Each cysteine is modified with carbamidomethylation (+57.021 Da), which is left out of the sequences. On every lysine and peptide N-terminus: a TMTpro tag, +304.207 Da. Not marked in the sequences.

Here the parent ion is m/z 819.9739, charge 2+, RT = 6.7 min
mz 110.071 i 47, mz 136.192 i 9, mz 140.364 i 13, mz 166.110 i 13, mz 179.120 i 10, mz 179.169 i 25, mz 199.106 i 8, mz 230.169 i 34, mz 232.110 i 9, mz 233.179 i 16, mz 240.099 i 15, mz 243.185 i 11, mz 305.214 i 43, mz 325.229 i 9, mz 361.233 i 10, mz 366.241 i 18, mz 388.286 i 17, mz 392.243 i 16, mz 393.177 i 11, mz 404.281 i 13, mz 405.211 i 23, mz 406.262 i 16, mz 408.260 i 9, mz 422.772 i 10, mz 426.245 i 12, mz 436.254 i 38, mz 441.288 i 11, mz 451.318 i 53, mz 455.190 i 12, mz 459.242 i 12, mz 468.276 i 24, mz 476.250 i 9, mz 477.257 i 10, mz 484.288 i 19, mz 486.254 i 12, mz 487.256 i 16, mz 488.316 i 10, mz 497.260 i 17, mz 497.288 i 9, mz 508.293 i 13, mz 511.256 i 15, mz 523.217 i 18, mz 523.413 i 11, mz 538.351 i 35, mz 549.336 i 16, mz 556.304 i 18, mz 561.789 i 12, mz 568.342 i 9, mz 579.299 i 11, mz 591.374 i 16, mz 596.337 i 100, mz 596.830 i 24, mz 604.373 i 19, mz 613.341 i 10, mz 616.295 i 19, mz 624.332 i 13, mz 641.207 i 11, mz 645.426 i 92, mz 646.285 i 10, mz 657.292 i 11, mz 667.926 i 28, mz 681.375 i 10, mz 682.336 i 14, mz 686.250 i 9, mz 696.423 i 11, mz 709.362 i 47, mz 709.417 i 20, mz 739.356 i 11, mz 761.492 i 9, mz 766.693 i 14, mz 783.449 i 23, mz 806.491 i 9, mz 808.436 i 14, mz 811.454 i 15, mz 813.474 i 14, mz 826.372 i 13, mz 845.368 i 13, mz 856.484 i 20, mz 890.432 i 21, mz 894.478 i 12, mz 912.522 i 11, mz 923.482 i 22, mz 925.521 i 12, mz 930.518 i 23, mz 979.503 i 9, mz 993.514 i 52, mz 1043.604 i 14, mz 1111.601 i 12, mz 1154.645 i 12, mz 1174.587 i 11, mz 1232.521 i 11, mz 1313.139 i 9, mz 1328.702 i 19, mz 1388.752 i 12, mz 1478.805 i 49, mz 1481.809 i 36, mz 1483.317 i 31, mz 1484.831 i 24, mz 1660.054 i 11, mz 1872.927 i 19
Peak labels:
  305.214 cleaved tag
  393.177 int(FSGT)
  405.211 int(IFSG)
  451.318 y(1)
  468.276 b(1)
  476.250 int(QIFS)
  538.351 y(2)
  568.342 a(2)
  596.337 b(2)
  696.423 y(4)
  709.417 b(3)
  783.449 y(5)
  811.454 parent-NH3++
  856.484 b(4)
  930.518 y(6)
  1043.604 y(7)
  1154.645 y(8)-NH3
Putative peptide: YQIFSGTSK, 0.99
Modifications: only the fixed ones; Calculated mass: 1637.9274 Da; Precursor error: +3.6 ppm; Matched intensity: 24%; Backbone bonds with an ion: 7 of 8; Protein match: N-myc-interactor (NMI, Q13287); Residues: 246-254

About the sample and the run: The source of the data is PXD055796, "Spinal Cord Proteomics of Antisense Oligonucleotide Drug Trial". The specimen is from Homo sapiens. Sample details: run type: fraction series; material: spinal cord tissue; extract: high-pH reversed-phase peptide fraction; fraction: 25. The digest was prepared with trypsin. Instrument and fragmentation method: Orbitrap Astral, HCD.